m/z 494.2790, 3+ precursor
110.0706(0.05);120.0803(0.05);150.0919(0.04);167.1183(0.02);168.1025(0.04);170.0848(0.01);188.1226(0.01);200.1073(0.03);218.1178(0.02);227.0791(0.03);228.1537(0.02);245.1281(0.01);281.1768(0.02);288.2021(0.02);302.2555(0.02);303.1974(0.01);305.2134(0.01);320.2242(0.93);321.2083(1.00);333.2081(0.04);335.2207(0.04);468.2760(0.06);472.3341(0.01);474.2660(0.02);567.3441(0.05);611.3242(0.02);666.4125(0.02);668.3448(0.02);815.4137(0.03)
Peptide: [TMTpro]-YVVFGHGEIR, 90%
Modifications: a TMTpro tag on the N-terminus; Chemical formula: C63[13C]7H106N16[15N]2O17; Monoisotopic mass: 1479.8159 Da; Precursor mass error: -0.5 ppm; Bond coverage: 7 of 9
Peak assignments:
  110.0706 imm(H)
  120.0803 imm(F)
  288.2021 y2
  305.2134 cleaved tag
  468.2760 b1
  474.2660 y4
  567.3441 b2
  611.3242 y5
  666.4125 b3
  668.3448 y6
  815.4137 y7

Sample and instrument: The peptides come from proteins digested with trypsin. Note that the instrument was Orbitrap Exploris 480. Charge deconvolution was applied to those fragments whose charge was readable.